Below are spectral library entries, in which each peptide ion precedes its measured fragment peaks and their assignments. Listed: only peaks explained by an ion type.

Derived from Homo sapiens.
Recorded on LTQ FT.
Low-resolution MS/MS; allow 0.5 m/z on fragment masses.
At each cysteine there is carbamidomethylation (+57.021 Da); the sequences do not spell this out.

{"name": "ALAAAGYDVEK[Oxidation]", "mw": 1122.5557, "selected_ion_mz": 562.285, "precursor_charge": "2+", "peaks": [
  {"peak_mz": 185.0, "intensity": 93, "assignment": "b2"},
  {"peak_mz": 256.1, "intensity": 100, "assignment": "b3"},
  {"peak_mz": 299.1, "intensity": 58, "assignment": "a4"},
  {"peak_mz": 327.2, "intensity": 186, "assignment": "b4"},
  {"peak_mz": 398.2, "intensity": 592, "assignment": "b5"},
  {"peak_mz": 455.1, "intensity": 176, "assignment": "b6"},
  {"peak_mz": 470.2, "intensity": 194, "assignment": "y9(2+)"},
  {"peak_mz": 669.3, "intensity": 170, "assignment": "y5"},
  {"peak_mz": 726.3, "intensity": 1000, "assignment": "y6"},
  {"peak_mz": 727.3, "intensity": 108, "assignment": "y6+i"},
  {"peak_mz": 797.3, "intensity": 546, "assignment": "y7"},
  {"peak_mz": 798.4, "intensity": 68, "assignment": "y7+i"},
  {"peak_mz": 868.4, "intensity": 302, "assignment": "y8"},
  {"peak_mz": 939.4, "intensity": 524, "assignment": "y9"},
  {"peak_mz": 940.4, "intensity": 65, "assignment": "y9+i"}
]}
Confidence in the match: 99%